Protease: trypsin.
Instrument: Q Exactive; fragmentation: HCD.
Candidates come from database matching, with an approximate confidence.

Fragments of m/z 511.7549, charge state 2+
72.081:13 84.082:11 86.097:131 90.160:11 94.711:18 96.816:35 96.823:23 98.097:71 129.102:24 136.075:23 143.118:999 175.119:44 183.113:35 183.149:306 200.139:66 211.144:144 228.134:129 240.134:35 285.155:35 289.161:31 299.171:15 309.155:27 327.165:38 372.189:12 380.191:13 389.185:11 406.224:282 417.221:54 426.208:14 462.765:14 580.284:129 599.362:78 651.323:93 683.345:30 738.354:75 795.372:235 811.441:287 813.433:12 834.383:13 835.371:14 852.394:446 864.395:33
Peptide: (+57.02)-LGGSAYQNR (80%)
Identified fragments:
| m/z | ion |
|---|---|
| 86.097 | imm L/I |
| 136.075 | imm Y |
| 143.118 | a1 |
| 175.119 | y1 |
| 200.139 | a2 |
| 228.134 | b2 |
| 285.155 | b3 |
| 289.161 | y2 |
| 372.189 | b4 |
| 389.185 | y7-H2O²⁺ |
| 417.221 | y3 |
| 580.284 | y4 |
| 651.323 | y5 |
| 738.354 | y6 |
| 795.372 | y7 |
| 834.383 | y8-H2O |
| 835.371 | y8-NH3 |
| 852.394 | y8 |